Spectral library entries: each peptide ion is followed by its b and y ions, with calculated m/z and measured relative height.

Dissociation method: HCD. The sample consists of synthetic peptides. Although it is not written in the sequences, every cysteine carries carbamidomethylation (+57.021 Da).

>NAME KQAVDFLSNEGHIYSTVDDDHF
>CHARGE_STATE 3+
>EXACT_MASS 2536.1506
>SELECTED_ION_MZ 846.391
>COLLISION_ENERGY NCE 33
[110.071,100] "Imm-H"; [166.086,7] "y(1)"; [257.161,9] "b(2)"; [303.145,37] "y(2)"; [328.198,8] "b(3)"; [418.172,16] "y(3)"; [427.266,7] "b(4)"; [533.199,13] "y(4)"; [542.293,7] "b(5)"; [566.785,3] "b(10)^2";
[648.226,14] "y(5)"; [663.826,22] "b(12)^2"; [674.794,4] "y(11)^2"; [689.362,4] "b(6)"; [720.367,4] "b(13)^2"; [747.294,4] "y(6)"; [802.446,7] "b(7)"; [848.342,7] "y(7)"; [868.363,5] "y(15)^2"; [889.478,3] "b(8)";
[924.905,4] "y(16)^2"; [935.374,18] "y(8)"; [998.440,4] "y(17)^2"; [1098.438,25] "y(9)"; [1118.014,3] "b(20)^2"; [1141.006,3] "y(20)^2"; [1189.585,7] "b(11)"; [1211.521,7] "y(10)"; [1405.602,4] "y(12)"
$$$$

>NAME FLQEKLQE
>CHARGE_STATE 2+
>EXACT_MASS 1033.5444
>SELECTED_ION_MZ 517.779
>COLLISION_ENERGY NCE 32
[148.060,25] "y(1)"; [261.160,49] "b(2)"; [276.119,12] "y(2)"; [387.703,8] "y(6)^2"; [389.218,18] "b(3)"; [444.245,12] "y(7)^2"; [517.298,52] "y(4)"; [646.341,66] "y(5)"; [759.440,12] "b(6)"; [774.399,100] "y(6)";
[887.483,29] "y(7)"
$$$$

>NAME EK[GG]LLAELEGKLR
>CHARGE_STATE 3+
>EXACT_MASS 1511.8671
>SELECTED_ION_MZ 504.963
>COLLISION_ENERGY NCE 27
[175.119,7] "y(1)"; [237.163,16] "y(4)^2"; [288.203,9] "y(2)"; [301.685,12] "y(5)^2"; [335.200,1] "b(5)^2"; [358.227,49] "y(6)^2"; [372.188,12] "b(2)"; [399.721,2] "b(6)^2"; [416.298,6] "y(3)"; [422.748,19] "y(7)^2";
[458.267,46] "y(8)^2"; [473.319,86] "y(4)"; [485.272,7] "b(3)"; [514.809,54] "y(9)^2"; [571.351,100] "y(10)^2"; [598.356,5] "b(4)"; [602.362,83] "y(5)"; [669.393,7] "b(5)"; [692.420,4] "y(11)^2"; [715.446,30] "y(6)";
[798.436,21] "b(6)"; [844.489,12] "y(7)"; [911.520,4] "b(7)"; [915.526,12] "y(8)"; [1028.610,2] "y(9)"
$$$$

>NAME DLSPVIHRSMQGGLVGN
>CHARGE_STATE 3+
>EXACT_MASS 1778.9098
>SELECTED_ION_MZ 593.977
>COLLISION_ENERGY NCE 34
[133.061,100] "y(1)"; [190.082,76] "y(2)"; [229.118,34] "b(2)"; [289.151,9] "y(3)"; [316.150,14] "b(3)"; [413.203,4] "b(4)"; [503.277,3] "b(9)^2"; [512.271,6] "b(5)"; [568.798,2] "b(10)^2"; [625.356,3] "b(6)";
[632.827,17] "b(11)^2"; [661.338,5] "b(12)^2"; [689.848,76] "b(13)^2"; [732.891,24] "y(14)^2"; [746.390,39] "b(14)^2"; [762.414,2] "b(7)"; [776.407,3] "y(15)^2"; [795.925,6] "b(15)^2"; [824.435,3] "b(16)^2"; [918.516,1] "b(8)";
[1136.588,1] "b(10)"
$$$$

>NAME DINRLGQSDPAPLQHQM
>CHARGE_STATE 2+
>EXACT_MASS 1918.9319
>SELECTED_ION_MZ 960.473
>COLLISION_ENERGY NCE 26
[278.117,6] "y(2)"; [415.176,40] "y(3)"; [499.262,4] "b(4)"; [543.234,9] "y(4)"; [612.346,4] "b(5)"; [632.818,1] "b(12)^2"; [656.318,1] "y(5)"; [669.368,2] "b(6)"; [689.360,1] "b(13)^2"; [753.371,46] "y(6)";
[789.396,2] "y(14)^2"; [797.426,5] "b(7)"; [821.918,33] "b(15)^2"; [824.408,2] "y(7)"; [846.418,5] "y(15)^2"; [884.458,7] "b(8)"; [885.948,64] "b(16)^2"; [902.960,17] "y(16)^2"; [921.461,77] "y(8)"; [999.485,100] "b(9)";
[1036.488,3] "y(9)"; [1123.520,3] "y(10)"; [1167.575,29] "b(11)"; [1308.600,1] "y(12)"; [1377.712,5] "b(13)"; [1505.771,5] "b(14)"
$$$$

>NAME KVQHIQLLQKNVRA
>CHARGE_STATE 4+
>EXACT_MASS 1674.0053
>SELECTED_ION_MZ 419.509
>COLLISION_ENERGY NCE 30
[230.137,5] "y(4)^2"; [239.145,6] "y(6)^3"; [246.156,11] "y(2)"; [247.148,6] "b(4)^2"; [294.185,6] "y(5)^2"; [345.224,37] "y(3)"; [356.229,4] "b(3)"; [358.214,4] "y(6)^2"; [367.719,33] "b(6)^2"; [394.915,8] "y(10)^3";
[414.756,11] "y(7)^2"; [424.261,29] "b(7)^2"; [440.602,15] "y(11)^3"; [459.267,100] "y(4)"; [471.298,13] "y(8)^2"; [480.803,11] "b(8)^2"; [483.288,5] "y(12)^3"; [493.288,29] "b(4)"; [516.311,22] "y(13)^3"; [535.327,21] "y(9)^2";
[544.832,3] "b(9)^2"; [587.362,40] "y(5)"; [591.870,23] "y(10)^2"; [606.372,8] "b(5)"; [660.399,22] "y(11)^2"; [715.421,17] "y(6)"; [734.431,9] "b(6)"; [828.505,10] "y(7)"; [847.515,7] "b(7)"; [941.589,5] "y(8)";
[960.599,6] "b(8)"; [1069.648,4] "y(9)"
$$$$

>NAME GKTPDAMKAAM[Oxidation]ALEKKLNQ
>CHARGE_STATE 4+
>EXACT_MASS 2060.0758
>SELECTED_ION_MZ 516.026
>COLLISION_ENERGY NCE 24
[147.076,7] "y(1)"; [186.124,21] "b(2)"; [521.618,29] "y(14)^3"; [592.311,36] "y(16)^3"; [616.837,14] "y(11)^2"; [625.994,100] "y(17)^3"
$$$$

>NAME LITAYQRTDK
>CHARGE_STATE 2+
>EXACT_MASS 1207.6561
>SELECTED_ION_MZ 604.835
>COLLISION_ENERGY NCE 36
[147.113,6] "y(1)"; [227.175,29] "b(2)"; [262.140,2] "y(2)"; [328.223,8] "b(3)"; [363.187,2] "y(3)"; [405.709,9] "y(6)^2"; [441.227,7] "y(7)^2"; [491.751,20] "y(8)^2"; [519.289,7] "y(4)"; [548.293,5] "y(9)^2";
[647.347,13] "y(5)"; [810.410,37] "y(6)"; [881.448,33] "y(7)"; [982.495,100] "y(8)"; [1062.558,3] "b(9)"; [1095.579,6] "y(9)"
$$$$

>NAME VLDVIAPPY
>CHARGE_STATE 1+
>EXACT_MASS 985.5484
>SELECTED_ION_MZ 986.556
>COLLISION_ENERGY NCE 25
[279.134,4] "y(2)"; [328.187,3] "b(3)"; [376.187,100] "y(3)"; [427.255,4] "b(4)"; [447.224,9] "y(4)"; [540.339,3] "b(5)"; [611.376,6] "b(6)"; [708.429,1] "b(7)"
$$$$

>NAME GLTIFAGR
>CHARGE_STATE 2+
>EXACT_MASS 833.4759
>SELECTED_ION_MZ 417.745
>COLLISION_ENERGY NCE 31
[171.113,17] "b(2)"; [175.119,7] "y(1)"; [232.140,5] "y(2)"; [272.160,12] "b(3)"; [303.178,18] "y(3)"; [450.246,100] "y(4)"; [563.330,30] "y(5)"; [664.378,42] "y(6)"
$$$$

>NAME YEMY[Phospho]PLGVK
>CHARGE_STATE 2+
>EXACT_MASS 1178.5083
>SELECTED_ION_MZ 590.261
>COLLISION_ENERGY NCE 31
[147.113,15] "y(1)"; [246.181,4] "y(2)"; [293.113,48] "b(2)"; [303.203,22] "y(3)"; [416.287,4] "y(4)"; [424.154,3] "b(3)"; [444.208,18] "y(7)^2"; [508.730,1] "y(8)^2"; [513.340,69] "y(5)"; [667.183,4] "b(4)";
[756.369,33] "y(6)"; [887.410,100] "y(7)"; [934.342,1] "b(7)"; [1016.452,11] "y(8)"
$$$$

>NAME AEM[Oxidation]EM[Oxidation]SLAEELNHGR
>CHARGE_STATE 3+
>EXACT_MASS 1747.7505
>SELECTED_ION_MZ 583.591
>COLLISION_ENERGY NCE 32
[175.119,13] "y(1)"; [201.087,91] "b(2)"; [232.140,39] "y(2)"; [242.125,11] "y(4)^2"; [298.667,15] "y(5)^2"; [348.122,25] "b(3)"; [363.188,19] "y(6)^2"; [369.199,38] "y(3)"; [427.709,22] "y(7)^2"; [463.228,59] "y(8)^2";
[477.165,6] "b(4)"; [483.242,74] "y(4)"; [519.770,23] "y(9)^2"; [563.286,70] "y(10)^2"; [596.326,59] "y(5)"; [624.200,8] "b(5)"; [636.804,55] "y(11)^2"; [701.325,54] "y(12)^2"; [711.232,10] "b(6)"; [725.369,67] "y(6)";
[774.843,54] "y(13)^2"; [854.411,83] "y(7)"; [925.449,100] "y(8)"; [1038.533,14] "y(9)"; [1125.565,26] "y(10)"
$$$$

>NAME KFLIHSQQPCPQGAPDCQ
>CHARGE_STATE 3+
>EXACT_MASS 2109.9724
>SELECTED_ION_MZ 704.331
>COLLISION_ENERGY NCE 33
[147.076,100] "y(1)"; [276.171,3] "b(2)"; [307.107,59] "y(2)"; [389.255,4] "b(3)"; [422.134,11] "y(3)"; [491.777,11] "b(8)^2"; [502.339,7] "b(4)"; [519.187,99] "y(4)"; [540.303,7] "b(9)^2"; [590.224,5] "y(5)";
[620.319,24] "b(10)^2"; [639.398,15] "b(5)"; [668.845,5] "b(11)^2"; [726.430,4] "b(6)"; [732.874,8] "b(12)^2"; [761.385,12] "b(13)^2"; [796.904,17] "b(14)^2"; [854.488,9] "b(7)"; [872.357,5] "y(8)"; [902.944,3] "b(16)^2";
[982.547,24] "b(8)"; [1239.630,10] "b(10)"
$$$$

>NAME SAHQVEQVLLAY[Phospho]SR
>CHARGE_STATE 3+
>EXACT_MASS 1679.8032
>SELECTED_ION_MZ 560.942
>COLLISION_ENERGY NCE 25
[175.119,2] "y(1)"; [262.151,3] "y(2)"; [288.613,2] "y(4)^2"; [326.656,2] "b(6)^2"; [345.155,19] "y(5)^2"; [390.685,23] "b(7)^2"; [401.697,10] "y(6)^2"; [424.194,2] "b(4)"; [440.220,41] "b(8)^2"; [496.762,14] "b(9)^2";
[505.181,24] "y(3)"; [523.262,7] "b(5)"; [553.304,5] "b(10)^2"; [576.218,80] "y(4)"; [652.305,8] "b(6)"; [689.302,100] "y(5)"; [780.363,40] "b(7)"; [802.386,39] "y(6)"; [879.432,53] "b(8)"; [901.454,6] "y(7)";
[992.516,23] "b(9)"
$$$$